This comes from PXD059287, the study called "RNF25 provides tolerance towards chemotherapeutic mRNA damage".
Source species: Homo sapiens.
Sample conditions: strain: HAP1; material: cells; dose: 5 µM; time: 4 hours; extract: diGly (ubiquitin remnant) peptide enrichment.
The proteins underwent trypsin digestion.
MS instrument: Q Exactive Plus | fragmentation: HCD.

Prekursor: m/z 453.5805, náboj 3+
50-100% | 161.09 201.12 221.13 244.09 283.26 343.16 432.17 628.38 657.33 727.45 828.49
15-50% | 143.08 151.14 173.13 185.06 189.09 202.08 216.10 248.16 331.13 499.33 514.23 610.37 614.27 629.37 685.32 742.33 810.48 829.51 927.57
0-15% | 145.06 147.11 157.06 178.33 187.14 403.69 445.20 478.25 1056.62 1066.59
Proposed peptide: TSNEVTVETDK(+4.03)K(+4.03)
How sure: 0.99
PTMs: a SILAC label on K11 and a SILAC label on K12; Elemental formula: C55H87[2H]8N15O24; Mass error: +1.5 ppm; Matched intensity: 70%; Backbone bonds with an ion: 8 of 11; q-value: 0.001; Protein match: Protein FAM114A2 (FAM114A2, Q9NRY5); Residues: 223-234; Protein's organism: Homo sapiens; Precursor neutral mass: 1357.720 Da; Residues whose order the peaks leave open: T1-S2, N3-E4, T9-D10
Interpreted peaks: 151.14 y1 | 161.09 a2 | 173.13 internal-VT-CO | 189.09 b2 | 201.12 internal-VT | 202.08 internal-SN | 216.10 internal-NE-CO | 244.09 internal-NE | 248.16 internal-DK(+4.03) | 283.26 y2 | 331.13 internal-SNE | 432.17 b4 | 445.20 internal-VETD | 478.25 internal-ETDK(+4.03) | 499.33 y4 | 610.37 y5-H2O | 614.27 b6-H2O | 628.38 y5 | 727.45 y6 | 810.48 y7-H2O | 828.49 y7 | 927.57 y8